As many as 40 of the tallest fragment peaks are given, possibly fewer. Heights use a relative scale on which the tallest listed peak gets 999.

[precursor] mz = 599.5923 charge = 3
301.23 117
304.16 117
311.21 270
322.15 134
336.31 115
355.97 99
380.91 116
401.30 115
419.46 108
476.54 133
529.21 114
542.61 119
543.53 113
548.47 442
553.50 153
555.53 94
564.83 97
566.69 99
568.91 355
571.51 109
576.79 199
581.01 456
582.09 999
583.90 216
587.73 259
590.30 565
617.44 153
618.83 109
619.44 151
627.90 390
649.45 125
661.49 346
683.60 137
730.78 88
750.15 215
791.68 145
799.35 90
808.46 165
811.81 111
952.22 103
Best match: AQNSAASAC[+71.0371]NFDGNAER
Conf.: medium, 70%
Lower-ranked matches: other (very low, 30%)
Matched peaks:
304.16	y2+
401.30	b4+
529.21	y5-NH3+
548.47	y9++
568.91	b11++
617.44	b12-H2O++
627.90	y11++
661.49	y6+
799.35	y15++
808.46	y7+
811.81	b16++

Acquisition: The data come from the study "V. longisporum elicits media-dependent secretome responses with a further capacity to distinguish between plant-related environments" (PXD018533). The origin of the sample is Verticillium longisporum. Recorded for this sample: strain: Vl43; material: culture supernatant (exoproteome); medium: simulated xylem medium; time: 4 days in test medium after 4 days pre-culture. Proteolysis was carried out with trypsin. Mass spectrometer: LTQ Orbitrap Velos. Fragmentation method: CID. Fragment tolerance: 0.5 m/z.